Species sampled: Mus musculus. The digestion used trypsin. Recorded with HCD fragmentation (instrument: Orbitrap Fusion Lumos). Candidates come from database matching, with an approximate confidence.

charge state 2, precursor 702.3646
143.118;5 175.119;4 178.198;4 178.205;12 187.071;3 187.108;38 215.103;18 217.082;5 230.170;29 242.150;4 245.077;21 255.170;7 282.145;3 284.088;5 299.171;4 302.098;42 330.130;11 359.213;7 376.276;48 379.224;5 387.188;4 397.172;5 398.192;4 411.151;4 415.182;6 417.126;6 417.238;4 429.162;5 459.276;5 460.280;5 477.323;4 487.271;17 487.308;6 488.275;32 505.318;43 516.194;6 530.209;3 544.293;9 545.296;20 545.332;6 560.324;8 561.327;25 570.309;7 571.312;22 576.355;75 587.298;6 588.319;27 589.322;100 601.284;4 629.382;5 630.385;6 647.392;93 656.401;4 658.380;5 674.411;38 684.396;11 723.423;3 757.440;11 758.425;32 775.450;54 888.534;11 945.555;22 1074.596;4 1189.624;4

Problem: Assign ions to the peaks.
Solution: 376.276 = y1 +K[+229.1629]; 505.318 = y2 +E; 576.355 = y3 +A; 647.392 = y4 +A; 775.450 = y5 +Q; 888.534 = y6 +L; 945.555 = y7 +G; 1074.596 = y8 +E; 1189.624 = y9 +D; 215.103 = b2 +DV; 330.130 = b3 +D; 516.194 = b5 +EG; 487.308 = y2-H2O; 629.382 = y4-H2O; 757.440 = y5-H2O; 758.425 = y5-NH3; 379.224 = y5-H2O^2; 187.108 = a2; 187.071 = int(EG); 217.082 = int(DE-CO); 242.150 = int(LQ); 245.077 = int(DE); 284.088 = int(DEG-H2O); 299.171 = int(GLQ); 302.098 = int(DEG); 415.182 = int(DEGL); 230.170 = whole tag

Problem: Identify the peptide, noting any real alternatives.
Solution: DVDEGLQAAEK[+229.1629]
Confidence in the match: almost certain, 99%

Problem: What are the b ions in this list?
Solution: b2, b3 and b5.